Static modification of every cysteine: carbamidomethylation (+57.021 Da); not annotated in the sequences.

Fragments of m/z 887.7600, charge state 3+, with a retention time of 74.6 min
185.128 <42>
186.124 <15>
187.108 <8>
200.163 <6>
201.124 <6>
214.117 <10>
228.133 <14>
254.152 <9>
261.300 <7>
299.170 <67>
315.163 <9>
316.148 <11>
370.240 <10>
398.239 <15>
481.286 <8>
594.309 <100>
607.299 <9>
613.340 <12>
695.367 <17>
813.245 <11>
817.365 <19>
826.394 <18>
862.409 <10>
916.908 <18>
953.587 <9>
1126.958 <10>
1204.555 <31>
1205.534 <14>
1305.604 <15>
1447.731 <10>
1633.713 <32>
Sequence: ALNVTVDVQSPACTSYQMTPQGHR selected as M+1 (90%)
PTMs: only the fixed ones
Molecular formula: C111H178N34O38S2
Calculated mass: 2659.2483 Da
Intensity explained: 74%
Cleavages seen: 9 of 23
Residues whose order the peaks leave open: A1-L2, T5-S10, P11-C13, S15-Q17, P20-R24
Fragment assignments: 185.13 -> b2 | 186.12 -> NV-CO internal | 201.12 -> VT internal | 214.12 -> NV internal | 228.13 -> LN internal | 299.17 -> b3 | 315.16 -> NVT internal | 316.15 -> TVD internal | 398.24 -> b4 | 594.31 -> y5 | 695.37 -> y6 | 817.37 -> y14++ | 826.39 -> y7 | 1204.56 -> y10 | 1305.60 -> y11 | 1633.71 -> y14

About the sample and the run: Organism of origin: Homo sapiens. The sample: material: cultured cells; fraction: HILIC fraction 13. The digestion used trypsin. Ion dissociation was performed by HCD.